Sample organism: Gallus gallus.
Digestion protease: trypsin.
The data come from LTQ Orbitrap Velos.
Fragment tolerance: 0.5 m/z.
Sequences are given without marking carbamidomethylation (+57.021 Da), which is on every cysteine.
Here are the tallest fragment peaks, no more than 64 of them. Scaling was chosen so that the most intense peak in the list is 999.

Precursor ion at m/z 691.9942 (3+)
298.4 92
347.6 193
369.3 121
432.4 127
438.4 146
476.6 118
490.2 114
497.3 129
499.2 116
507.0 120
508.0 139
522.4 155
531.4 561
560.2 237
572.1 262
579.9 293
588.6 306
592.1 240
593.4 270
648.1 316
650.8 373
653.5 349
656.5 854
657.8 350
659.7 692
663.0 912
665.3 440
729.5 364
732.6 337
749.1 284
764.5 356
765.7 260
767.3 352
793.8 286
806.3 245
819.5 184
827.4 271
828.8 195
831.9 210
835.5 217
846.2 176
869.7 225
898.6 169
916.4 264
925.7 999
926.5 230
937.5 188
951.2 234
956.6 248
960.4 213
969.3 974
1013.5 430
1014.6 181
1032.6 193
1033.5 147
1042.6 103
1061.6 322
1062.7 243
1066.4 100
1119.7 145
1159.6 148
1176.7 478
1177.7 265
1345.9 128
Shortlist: {"HSLSSVSSIGSSSEHEQSTK": 0.90}
Elemental formula: C83H136N26O36 | Precursor mass error: -0.1 ppm | Explained intensity: 33% | Backbone bonds with an ion: 9 of 19 | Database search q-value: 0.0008 | Neutral mass: 2072.961 Da | Stretches of unproven order: L3-V6, S7-I9, S12-E14, Q17-K20
Marked peaks: 560.2 -> y10++, 579.9 -> y17+++ or y11-H2O++, 588.6 -> y11++, 592.1 -> y5, 729.5 -> y6, 732.6 -> y14++, 767.3 -> b8-H2O, 806.3 -> b16++, 898.6 -> b9, 925.7 -> y18++, 937.5 -> b10-H2O, 969.3 -> y19++, 1032.6 -> y9, 1033.5 -> y9 M+1, 1042.6 -> b11, 1119.7 -> y10, 1176.7 -> y11, 1177.7 -> y11 M+1